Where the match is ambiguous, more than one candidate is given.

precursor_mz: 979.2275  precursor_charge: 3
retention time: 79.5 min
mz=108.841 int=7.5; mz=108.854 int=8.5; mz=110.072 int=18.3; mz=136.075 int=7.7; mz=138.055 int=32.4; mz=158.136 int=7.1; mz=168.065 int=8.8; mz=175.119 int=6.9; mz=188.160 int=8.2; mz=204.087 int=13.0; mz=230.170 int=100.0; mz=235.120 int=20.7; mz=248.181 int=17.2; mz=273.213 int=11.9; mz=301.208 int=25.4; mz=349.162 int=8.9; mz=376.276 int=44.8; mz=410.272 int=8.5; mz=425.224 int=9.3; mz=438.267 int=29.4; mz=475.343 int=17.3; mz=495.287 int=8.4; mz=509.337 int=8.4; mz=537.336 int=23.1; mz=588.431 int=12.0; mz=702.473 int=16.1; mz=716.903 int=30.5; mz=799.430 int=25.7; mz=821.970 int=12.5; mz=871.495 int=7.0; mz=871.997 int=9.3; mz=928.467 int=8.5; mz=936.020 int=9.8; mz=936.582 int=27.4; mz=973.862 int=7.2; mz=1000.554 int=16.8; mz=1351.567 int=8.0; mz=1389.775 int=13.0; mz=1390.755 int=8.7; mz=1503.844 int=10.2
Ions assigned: 110.07 is Imm-H, 230.17 is intact tag, 235.12 is int PH, 273.21 is a_1+, 301.21 is b_1+, 349.16 is int PHN, 376.28 is y_1+, 410.27 is a_2+, 438.27 is b_2+, 475.34 is y_2+, 509.34 is a_3+, 537.34 is b_3+, 588.43 is y_3+, 702.47 is y_4+, 716.90 is b_8++, 799.43 is b_5+, 821.97 is b_10++, 871.50 is b_11++, 872.00 is b_11++ isotope, 928.47 is b_6+, 936.02 is b_12++, 936.58 is y_6+, 1000.55 is b_13++, 1389.78 is y_10-NH3+
Interpretation: [TMT6plex]-AHVFDEFK[TMT6plex]PLVEEPHNLVK[TMT6plex]
Match confidence: 99%
Elemental formula: C129[13C]12H218N29[15N]3O35 | Cleavages seen: 14 of 18 | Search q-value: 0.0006 | Source protein: Albumin (ALB, P49064) | Species: Felis catus | Observed mass: 2934.661 Da

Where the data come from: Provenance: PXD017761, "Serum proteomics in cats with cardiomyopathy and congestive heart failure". This sample is of Felis catus origin. Sample details: material: serum. Digest: trypsin. Data acquired on Q Exactive.